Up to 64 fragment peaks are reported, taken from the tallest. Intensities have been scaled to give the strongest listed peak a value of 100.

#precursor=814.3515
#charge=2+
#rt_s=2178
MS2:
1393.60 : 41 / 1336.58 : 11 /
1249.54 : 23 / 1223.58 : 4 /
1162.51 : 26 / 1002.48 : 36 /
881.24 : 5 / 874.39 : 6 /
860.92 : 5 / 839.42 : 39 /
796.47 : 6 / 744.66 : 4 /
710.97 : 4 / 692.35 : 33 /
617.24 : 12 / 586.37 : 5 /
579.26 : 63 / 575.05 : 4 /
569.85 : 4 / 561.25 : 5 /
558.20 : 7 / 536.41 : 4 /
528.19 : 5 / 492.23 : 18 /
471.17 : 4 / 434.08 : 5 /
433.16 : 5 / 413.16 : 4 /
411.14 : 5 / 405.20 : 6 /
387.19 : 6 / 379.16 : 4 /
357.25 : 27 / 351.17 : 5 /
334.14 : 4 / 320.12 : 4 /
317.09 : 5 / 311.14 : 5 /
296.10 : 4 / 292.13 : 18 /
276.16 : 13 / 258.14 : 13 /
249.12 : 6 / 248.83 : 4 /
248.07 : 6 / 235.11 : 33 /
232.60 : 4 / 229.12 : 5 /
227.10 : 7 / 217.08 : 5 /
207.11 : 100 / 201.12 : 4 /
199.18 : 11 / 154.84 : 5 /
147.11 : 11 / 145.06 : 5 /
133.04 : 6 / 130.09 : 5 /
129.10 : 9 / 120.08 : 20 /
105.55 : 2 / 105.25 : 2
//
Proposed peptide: SFGSSC(cam)YFISSEEK
Confidence in the match: confident, 99%
Share of listed intensity explained: 78%; Cleavages seen: 12 of 13; Residues the ladder does not order: S1-F2
Assigned peaks:
120.08  imm(F)
129.10  y(1)-H2O
130.09  y(1)-NH3
133.04  imm(C(cam))
145.06  internal GS
147.11  y(1)
201.12  internal IS
207.11  a(2)
217.08  internal SE
235.11  b(2)
248.07  internal SC(cam)
258.14  y(2)-H2O
276.16  y(2)
292.13  b(3)
311.14  internal YF
351.17  a(4)
379.16  b(4)
387.19  y(3)-H2O
405.20  y(3)
411.14  internal SC(cam)Y
433.16  internal SSEE
471.17  internal C(cam)YF
492.23  y(4)
558.20  internal SC(cam)YF
561.25  y(5)-H2O
579.26  y(5)
692.35  y(6)
839.42  y(7)
1002.48  y(8)
1162.51  y(9)
1249.54  y(10)
1336.58  y(11)
1393.60  y(12)

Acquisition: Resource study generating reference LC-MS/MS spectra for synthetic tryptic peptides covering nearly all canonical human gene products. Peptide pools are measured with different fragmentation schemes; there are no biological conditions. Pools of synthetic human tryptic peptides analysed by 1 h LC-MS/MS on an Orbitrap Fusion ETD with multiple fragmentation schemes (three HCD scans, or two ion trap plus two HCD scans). Recorded for this sample: run type: standard. Method used for fragmentation: HCD. No biological sample was used; the peptides were synthesised.